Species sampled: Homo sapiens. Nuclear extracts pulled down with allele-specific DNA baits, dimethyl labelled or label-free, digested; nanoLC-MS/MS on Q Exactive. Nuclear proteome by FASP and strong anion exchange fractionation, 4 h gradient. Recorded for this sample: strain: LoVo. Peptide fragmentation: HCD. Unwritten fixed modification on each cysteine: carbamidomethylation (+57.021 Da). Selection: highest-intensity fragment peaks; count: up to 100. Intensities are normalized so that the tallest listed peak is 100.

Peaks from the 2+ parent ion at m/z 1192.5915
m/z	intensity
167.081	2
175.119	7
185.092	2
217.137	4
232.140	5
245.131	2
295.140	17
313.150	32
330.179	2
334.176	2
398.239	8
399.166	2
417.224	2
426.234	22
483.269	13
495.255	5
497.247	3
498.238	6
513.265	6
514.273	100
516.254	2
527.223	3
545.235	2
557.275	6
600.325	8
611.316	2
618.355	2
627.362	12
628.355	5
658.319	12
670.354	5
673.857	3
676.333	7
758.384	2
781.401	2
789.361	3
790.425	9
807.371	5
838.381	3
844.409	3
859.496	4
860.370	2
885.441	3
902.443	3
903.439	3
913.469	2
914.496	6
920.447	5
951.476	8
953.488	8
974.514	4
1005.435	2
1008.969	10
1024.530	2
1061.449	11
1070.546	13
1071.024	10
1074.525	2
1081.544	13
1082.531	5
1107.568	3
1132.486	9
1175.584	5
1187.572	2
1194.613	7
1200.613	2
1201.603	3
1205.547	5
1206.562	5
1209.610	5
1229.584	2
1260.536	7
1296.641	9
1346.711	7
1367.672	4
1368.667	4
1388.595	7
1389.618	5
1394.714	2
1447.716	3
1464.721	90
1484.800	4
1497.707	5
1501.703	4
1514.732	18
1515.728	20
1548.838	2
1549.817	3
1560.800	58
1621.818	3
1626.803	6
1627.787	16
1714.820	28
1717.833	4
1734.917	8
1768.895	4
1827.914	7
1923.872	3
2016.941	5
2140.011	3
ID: MIPSQISYPASQGAYYIPGQGR
Reliability: near certain, 99%
Modified residues: none
Elemental formula: C107H162N28O32S
Theoretical neutral mass: 2383.1631 Da
Bond coverage: 17 of 21
From protein: Eukaryotic translation initiation factor 4 gamma 1 (EIF4G1, Q04637)
Protein positions: 89-110
Residues whose order the peaks leave open: M1-I2, P3-Q5, G19-Q20
Fragment assignments:
167.081: int(PS-H2O)
175.119: y1
185.092: int(PS)
217.137: a2
232.140: y2
245.131: b2
295.140: int(PSQ-H2O)
313.150: int(PSQ)
417.224: y4
426.234: int(IPSQ)
497.247: y5-NH3
513.265: int(PSQIS)
514.273: y5
557.275: b5
627.362: y6
670.354: b6
676.333: int(PSQISY)
790.425: y7
902.443: b8-H2O
903.439: b8-NH3
920.447: b8
953.488: y8
1024.530: y9
1070.546: y20²⁺
1081.544: y10
1175.584: b11
1209.610: y11
1296.641: y12
1367.672: y13
1368.667: y13+i
1447.716: y14-NH3
1464.721: y14
1627.787: y15
1714.820: y16
1827.914: y17
2140.011: y20